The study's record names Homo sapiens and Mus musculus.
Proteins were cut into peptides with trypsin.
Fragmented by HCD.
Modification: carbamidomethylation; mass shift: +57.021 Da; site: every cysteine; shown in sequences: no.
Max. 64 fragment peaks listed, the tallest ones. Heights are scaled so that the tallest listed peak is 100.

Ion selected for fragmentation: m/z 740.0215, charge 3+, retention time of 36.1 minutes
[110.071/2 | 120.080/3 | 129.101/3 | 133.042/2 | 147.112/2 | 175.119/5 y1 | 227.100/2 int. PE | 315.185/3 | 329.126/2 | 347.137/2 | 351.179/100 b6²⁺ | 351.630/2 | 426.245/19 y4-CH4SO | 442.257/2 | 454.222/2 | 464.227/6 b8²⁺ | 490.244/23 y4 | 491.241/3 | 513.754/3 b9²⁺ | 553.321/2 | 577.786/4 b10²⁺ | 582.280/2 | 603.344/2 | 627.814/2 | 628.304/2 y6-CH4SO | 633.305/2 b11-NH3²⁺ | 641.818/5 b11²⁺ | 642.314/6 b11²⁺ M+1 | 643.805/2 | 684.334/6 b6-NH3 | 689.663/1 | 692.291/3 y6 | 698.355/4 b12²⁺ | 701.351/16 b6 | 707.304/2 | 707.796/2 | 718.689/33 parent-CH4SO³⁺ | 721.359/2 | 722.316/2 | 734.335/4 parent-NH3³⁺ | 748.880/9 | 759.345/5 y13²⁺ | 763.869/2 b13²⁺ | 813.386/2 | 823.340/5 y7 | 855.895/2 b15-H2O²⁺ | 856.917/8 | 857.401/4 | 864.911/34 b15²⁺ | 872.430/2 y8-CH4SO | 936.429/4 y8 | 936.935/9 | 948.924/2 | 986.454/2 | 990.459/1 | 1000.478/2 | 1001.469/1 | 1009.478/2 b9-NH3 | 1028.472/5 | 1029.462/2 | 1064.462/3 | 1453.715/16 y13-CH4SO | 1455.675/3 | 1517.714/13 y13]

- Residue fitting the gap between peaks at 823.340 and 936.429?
  The distance between the peaks is 113.089, which fits the residue mass of leucine or isoleucine (L/I), 113.084.

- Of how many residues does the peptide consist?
  Its length is 19 residues.

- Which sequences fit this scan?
  - RRAMADPEVQQIMSDPAM[+15.9949]R	0.99